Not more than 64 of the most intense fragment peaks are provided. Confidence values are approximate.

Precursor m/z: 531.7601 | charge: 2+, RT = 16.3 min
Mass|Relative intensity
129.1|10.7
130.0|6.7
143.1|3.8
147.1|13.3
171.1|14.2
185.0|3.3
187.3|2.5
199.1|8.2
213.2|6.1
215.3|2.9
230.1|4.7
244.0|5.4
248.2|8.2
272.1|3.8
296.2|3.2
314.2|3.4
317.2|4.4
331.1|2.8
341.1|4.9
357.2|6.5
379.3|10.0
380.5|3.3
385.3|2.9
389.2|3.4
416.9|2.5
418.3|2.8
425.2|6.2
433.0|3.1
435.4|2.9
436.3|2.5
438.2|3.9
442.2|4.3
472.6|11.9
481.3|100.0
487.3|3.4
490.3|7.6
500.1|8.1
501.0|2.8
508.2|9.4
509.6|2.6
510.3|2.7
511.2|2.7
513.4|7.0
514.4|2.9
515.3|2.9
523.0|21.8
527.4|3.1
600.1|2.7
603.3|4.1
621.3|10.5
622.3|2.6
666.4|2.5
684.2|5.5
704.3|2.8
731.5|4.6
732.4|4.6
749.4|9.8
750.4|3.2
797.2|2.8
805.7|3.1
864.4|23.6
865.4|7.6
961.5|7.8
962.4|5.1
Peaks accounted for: 147.1: y1 +K | 248.2: y2 +T | 379.3: y3 +M | 508.2: y4 +E | 621.3: y5 +L | 749.4: y6 +Q | 864.4: y7 +D | 961.5: y8 +P | 481.3: y8(2+) | 199.1: b2 +TP | 314.2: b3 +D | 442.2: b4 +Q | 129.1: y1-H2O | 490.3: y4-H2O | 603.3: y5-H2O | 731.5: y6-H2O | 732.4: y6-NH3 | 425.2: b4-NH3 | 171.1: a2 | 523.0: parent-H2O(2+) | 622.3: y5 13C | 750.4: y6 13C | 865.4: y7 13C | 962.4: y8 13C
First choice: TPDQLEMTK
Confidence: 0.99
Not ruled out: none
Chemical formula: C44H75N11O17S
Monoisotopic mass: 1061.5063 Da
Precursor mass error: -0.6 ppm
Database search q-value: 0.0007
Protein match: Penicillin-binding protein 1A (Ccel_2876, B8I870)
Protein positions: 67-75
Taxon: Ruminiclostridium cellulolyticum
Neutral mass: 1061.506 Da
Termini: one end was not made by the enzyme
Order taken from the database: none

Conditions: Recorded for this sample: organism: Ruminiclostridium cellulolyticum + Desulfovibrio vulgaris + Methanospirillum hungatei + Methanosaeta concilii; strain: H10 + Hildenborough + JF-1 + GP6; material: cells (quad-culture cell pellet); medium: modified VM medium with 10 g/L cellulose. For digestion, trypsin was used. Spectra from LTQ Orbitrap Elite, fragmentation method HCD. Fragment tolerance: 0.5 m/z.